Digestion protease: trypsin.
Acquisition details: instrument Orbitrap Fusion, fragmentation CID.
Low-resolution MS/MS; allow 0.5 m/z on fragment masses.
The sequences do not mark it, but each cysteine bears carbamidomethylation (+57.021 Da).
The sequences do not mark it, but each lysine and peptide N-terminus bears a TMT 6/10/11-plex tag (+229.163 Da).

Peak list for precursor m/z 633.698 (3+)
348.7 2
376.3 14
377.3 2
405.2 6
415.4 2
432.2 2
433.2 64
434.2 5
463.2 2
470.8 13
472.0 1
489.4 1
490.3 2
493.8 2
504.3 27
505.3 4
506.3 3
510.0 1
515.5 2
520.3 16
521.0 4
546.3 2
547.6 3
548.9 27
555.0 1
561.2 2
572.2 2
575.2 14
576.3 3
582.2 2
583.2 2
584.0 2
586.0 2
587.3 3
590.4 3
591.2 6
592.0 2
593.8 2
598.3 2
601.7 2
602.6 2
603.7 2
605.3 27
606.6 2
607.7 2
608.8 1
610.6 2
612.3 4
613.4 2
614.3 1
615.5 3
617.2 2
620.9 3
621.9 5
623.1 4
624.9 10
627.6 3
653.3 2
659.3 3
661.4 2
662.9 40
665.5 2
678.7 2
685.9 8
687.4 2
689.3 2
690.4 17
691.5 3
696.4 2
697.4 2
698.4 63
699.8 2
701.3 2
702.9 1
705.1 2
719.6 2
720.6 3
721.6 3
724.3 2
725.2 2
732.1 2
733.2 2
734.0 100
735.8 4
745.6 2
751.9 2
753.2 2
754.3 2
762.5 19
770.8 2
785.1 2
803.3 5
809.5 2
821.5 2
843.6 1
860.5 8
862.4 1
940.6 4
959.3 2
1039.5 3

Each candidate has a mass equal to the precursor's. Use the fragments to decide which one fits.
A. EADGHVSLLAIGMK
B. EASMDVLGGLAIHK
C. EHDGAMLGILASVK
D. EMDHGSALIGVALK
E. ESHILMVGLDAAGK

Final answer: E, ESHILMVGLDAAGK.

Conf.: 99%
Peak annotations: [(376.3, "y1"), (433.2, "y2"), (504.3, "y3"), (575.2, "y4"), (690.4, "y5"), (803.3, "y6"), (860.5, "y7"), (809.5, "b5"), (470.8, "b6^2+"), (1039.5, "b7"), (520.3, "b7^2+"), (548.9, "b8^2+"), (605.3, "b9^2+"), (662.9, "b10^2+"), (698.4, "b11^2+"), (734.0, "b12^2+"), (762.5, "b13^2+"), (377.3, "y1 iso1"), (434.2, "y2 iso1"), (505.3, "y3 iso1"), (576.3, "y4 iso1"), (691.5, "y5 iso1")]